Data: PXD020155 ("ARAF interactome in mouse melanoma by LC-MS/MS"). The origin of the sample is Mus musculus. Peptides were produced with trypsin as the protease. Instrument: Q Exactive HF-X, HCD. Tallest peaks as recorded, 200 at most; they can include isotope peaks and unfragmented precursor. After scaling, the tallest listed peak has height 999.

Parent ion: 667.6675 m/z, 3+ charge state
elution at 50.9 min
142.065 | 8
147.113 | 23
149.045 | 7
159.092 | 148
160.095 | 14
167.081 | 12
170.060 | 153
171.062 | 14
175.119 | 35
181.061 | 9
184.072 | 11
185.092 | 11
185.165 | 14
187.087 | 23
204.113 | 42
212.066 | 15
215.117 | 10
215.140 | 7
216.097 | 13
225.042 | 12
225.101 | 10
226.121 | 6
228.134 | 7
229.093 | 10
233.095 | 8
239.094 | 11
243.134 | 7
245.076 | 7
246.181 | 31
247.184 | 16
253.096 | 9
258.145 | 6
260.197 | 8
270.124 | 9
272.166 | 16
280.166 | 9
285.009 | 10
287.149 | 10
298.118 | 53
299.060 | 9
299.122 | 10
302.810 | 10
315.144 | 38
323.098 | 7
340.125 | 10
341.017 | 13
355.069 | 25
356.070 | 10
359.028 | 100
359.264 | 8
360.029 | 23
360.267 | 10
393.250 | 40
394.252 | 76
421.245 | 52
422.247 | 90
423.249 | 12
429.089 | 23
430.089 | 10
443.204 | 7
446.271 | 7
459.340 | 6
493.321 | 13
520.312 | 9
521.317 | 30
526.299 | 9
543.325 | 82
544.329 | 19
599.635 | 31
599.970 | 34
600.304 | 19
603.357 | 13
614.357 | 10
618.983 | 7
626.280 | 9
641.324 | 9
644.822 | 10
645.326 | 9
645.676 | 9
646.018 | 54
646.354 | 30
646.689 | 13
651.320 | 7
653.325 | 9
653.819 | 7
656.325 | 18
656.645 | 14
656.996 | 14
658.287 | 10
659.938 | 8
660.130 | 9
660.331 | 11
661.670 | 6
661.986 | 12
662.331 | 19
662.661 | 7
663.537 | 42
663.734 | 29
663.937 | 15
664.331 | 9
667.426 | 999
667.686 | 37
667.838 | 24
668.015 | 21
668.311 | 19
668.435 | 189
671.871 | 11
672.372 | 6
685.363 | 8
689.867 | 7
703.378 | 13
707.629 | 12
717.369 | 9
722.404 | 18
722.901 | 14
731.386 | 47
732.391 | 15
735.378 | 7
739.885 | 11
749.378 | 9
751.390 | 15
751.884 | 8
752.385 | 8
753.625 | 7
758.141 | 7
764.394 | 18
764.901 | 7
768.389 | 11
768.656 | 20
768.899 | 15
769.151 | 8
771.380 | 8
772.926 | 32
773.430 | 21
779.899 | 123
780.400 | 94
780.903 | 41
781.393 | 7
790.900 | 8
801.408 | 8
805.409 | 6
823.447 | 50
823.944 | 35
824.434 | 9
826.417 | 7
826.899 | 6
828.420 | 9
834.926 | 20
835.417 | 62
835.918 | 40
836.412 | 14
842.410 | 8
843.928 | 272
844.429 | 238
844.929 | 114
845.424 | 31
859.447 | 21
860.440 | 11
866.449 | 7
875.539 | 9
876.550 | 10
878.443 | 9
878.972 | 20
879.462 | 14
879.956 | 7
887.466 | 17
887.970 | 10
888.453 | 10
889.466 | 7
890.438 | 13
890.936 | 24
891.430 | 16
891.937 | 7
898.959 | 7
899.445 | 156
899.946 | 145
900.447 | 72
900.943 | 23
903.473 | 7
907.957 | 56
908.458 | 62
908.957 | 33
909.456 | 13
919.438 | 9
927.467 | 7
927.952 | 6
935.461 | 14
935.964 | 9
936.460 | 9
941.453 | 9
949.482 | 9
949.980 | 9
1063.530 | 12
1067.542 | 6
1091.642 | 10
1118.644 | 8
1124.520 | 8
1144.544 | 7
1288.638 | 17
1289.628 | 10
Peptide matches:
1. WQQGGRPQGFQGMPSALR, probability 99%
Error: +0.4 ppm; Intensity explained: 39%; Backbone bonds with an ion: 11 of 17; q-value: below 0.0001; Protein: Polyadenylate-binding protein (Pabpc4, Q6PHQ9); Residues: 437-454; Stretches of unproven order: G5-R6, P7-Q8, G9-F10, G12-M13, S15-L17
Fragment annotation: 175.12 -> y1+, 446.27 -> y4+, 543.33 -> y5+, 272.17 -> y5++, 731.39 -> y7+, 859.45 -> y8+, 1063.53 -> y10+, 1288.64 -> y12+, 644.82 -> y12++, 751.39 -> y14++, 779.90 -> y15++, 843.93 -> y16++, 907.96 -> y17++, 315.14 -> b2+, 443.20 -> b3+, 526.30 -> y5-NH3+, 842.41 -> y8-NH3+, 771.38 -> y15-NH3++, 834.93 -> y16-H2O++, 835.42 -> y16-NH3++, 898.96 -> y17-H2O++, 899.45 -> y17-NH3++, 298.12 -> b2-NH3+, 287.15 -> a2+, 661.67 -> precursor-H2O+++, 661.99 -> precursor-NH3+++, 167.08 -> internal PS-H2O, 185.09 -> internal PS, 226.12 -> internal PQ, 159.09 -> immonium W, 160.10 -> immonium W isotope, 299.12 -> b2-NH3+ isotope, 544.33 -> y5+ isotope, 645.33 -> y12++ isotope, 732.39 -> y7+ isotope, 780.40 -> y15++ isotope, 780.90 -> y15++ 2nd isotope, 835.92 -> y16-NH3++ isotope, 836.41 -> y16-NH3++ 2nd isotope, 844.43 -> y16++ isotope, 844.93 -> y16++ 2nd isotope, 845.42 -> y16++ 3rd isotope, 899.95 -> y17-NH3++ isotope, 900.45 -> y17-NH3++ 2nd isotope, 900.94 -> y17-NH3++ 3rd isotope, 908.46 -> y17++ isotope, 908.96 -> y17++ 2nd isotope, 909.46 -> y17++ 3rd isotope